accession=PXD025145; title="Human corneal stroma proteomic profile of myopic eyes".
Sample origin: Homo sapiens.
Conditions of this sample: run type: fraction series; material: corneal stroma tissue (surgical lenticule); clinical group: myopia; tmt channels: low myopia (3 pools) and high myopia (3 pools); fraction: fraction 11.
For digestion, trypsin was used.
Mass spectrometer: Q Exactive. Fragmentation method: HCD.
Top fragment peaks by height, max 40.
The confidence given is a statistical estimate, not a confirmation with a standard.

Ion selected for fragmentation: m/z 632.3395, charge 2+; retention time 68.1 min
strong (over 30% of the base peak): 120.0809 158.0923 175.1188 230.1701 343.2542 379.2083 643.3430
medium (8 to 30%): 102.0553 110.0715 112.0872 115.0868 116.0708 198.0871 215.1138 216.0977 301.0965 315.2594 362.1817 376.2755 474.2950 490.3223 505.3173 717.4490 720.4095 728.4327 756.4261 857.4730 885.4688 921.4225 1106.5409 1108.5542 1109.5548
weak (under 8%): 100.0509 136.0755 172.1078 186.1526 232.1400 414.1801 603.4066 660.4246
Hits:
- [+229.1629]-LM[+15.9949]H[+15.9949]LEFGR: 90%
Formula: C53[13C]4H91N14[15N]O15S
Monoisotopic mass: 1262.6644 Da
Precursor error: +0.0 ppm
Share of listed intensity explained: 69%
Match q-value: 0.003
Protein: Collagen alpha-3(VI) chain (COL6A3, P12111)
Protein positions: 1991-1998
Peak identities:
102.0553 → imm. E
110.0715 → imm. H
112.0872 → imm. R-17
120.0809 → imm. F
158.0923 → y1-17
175.1188 → y1
215.1138 → y2-17
230.1701 → intact tag
232.1400 → y2
301.0965 → internal M[+15.9949]H[+15.9949]
315.2594 → a1
343.2542 → b1
362.1817 → y3-17
379.2083 → y3
414.1801 → internal M[+15.9949]H[+15.9949]L
643.3430 → b3
728.4327 → a4
756.4261 → b4
857.4730 → a5
885.4688 → b5
921.4225 → y7